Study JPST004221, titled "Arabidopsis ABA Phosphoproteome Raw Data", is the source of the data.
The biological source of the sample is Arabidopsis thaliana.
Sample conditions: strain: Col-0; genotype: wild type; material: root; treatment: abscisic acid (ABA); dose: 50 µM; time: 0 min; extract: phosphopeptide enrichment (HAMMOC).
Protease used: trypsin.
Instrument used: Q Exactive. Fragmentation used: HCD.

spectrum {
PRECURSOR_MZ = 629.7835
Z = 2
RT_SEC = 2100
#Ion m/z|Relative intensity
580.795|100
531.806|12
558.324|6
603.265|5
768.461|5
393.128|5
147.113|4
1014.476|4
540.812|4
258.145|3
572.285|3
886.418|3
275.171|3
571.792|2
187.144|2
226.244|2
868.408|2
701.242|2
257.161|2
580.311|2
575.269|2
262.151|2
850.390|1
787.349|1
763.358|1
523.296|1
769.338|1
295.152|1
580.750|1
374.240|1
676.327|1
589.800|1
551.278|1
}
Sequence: S(+79.97)RS(+79.97)PLPSVQK - 99%
Formula: C47H85N15O21P2; Cleavages seen: 5 of 9; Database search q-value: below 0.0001; Order taken from the database: S1-S3, P4-L5, P6-S7
Marked peaks:
| m/z | ion |
|---|---|
| 147.113 | y1 |
| 257.161 | y2-H2O |
| 258.145 | y2-NH3 |
| 275.171 | y2 |
| 374.240 | y3 |
| 393.128 | b3-H3PO4 |
| 558.324 | y5 |
| 580.795 | parent-H3PO4 2+ |
| 603.265 | b5-H3PO4 |
| 701.242 | b5 |
| 768.461 | y7 |
| 787.349 | b7-H3PO4 |
| 886.418 | b8-H3PO4 |
| 1014.476 | b9-H3PO4 |